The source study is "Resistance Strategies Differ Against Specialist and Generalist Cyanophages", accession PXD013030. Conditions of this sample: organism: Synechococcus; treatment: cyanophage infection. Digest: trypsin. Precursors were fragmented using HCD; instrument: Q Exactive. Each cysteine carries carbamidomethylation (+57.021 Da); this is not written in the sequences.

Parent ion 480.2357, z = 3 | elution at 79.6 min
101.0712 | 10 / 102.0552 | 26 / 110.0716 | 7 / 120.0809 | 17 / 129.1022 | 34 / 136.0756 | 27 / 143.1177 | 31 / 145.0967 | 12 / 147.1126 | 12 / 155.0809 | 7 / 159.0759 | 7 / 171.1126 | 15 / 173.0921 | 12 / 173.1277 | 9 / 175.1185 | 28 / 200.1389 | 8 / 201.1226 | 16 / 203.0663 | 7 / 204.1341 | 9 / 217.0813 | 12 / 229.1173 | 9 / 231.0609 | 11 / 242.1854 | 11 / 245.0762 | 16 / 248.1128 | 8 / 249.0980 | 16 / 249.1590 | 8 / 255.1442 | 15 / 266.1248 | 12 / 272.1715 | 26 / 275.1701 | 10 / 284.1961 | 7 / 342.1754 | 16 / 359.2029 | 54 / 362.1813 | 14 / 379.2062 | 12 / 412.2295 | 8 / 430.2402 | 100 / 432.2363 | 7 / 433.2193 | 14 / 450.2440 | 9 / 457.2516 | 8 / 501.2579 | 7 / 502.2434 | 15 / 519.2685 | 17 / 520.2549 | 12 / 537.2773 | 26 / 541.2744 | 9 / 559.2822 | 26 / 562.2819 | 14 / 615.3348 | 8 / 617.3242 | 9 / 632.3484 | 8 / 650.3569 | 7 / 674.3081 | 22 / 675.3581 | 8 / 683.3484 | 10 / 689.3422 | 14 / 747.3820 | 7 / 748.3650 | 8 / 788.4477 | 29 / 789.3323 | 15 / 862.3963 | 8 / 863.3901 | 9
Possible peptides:
1. QHLASLDDEASPR (secure)
Precursor mass error: +0.3 ppm
Share of listed intensity explained: 65%
Bonds covered: 11 of 12
Observed mass: 1437.685 Da
Explained peaks: 101.0712 -> a_1, 102.0552 -> immonium E, 110.0716 -> immonium H, 159.0759 -> internal-AS, 173.1277 -> internal-SL-CO, 175.1185 -> y_1, 201.1226 -> internal-SL, 203.0663 -> internal-DD-CO, 217.0813 -> internal-DE-CO, 229.1173 -> internal-LD, 231.0609 -> internal-DD, 245.0762 -> internal-DE, 248.1128 -> b_2-H2O, 249.0980 -> b_2-NH3, 255.1442 -> y_2-NH3, 266.1248 -> b_2, 272.1715 -> y_2, 342.1754 -> y_3-NH3, 359.2029 -> y_3, 362.1813 -> b_3-NH3, 379.2062 -> b_3, 412.2295 -> y_4-H2O, 430.2402 -> y_4, 432.2363 -> b_4-H2O, 433.2193 -> b_4-NH3, 450.2440 -> b_4, 519.2685 -> b_5-H2O, 520.2549 -> b_5-NH3, 537.2773 -> b_5, 541.2744 -> y_5-H2O, 559.2822 -> y_5, 632.3484 -> b_6-H2O, 650.3569 -> b_6, 674.3081 -> y_6, 747.3820 -> b_7-H2O, 748.3650 -> b_7-NH3, 789.3323 -> y_7, 862.3963 -> b_8-H2O, 863.3901 -> b_8-NH3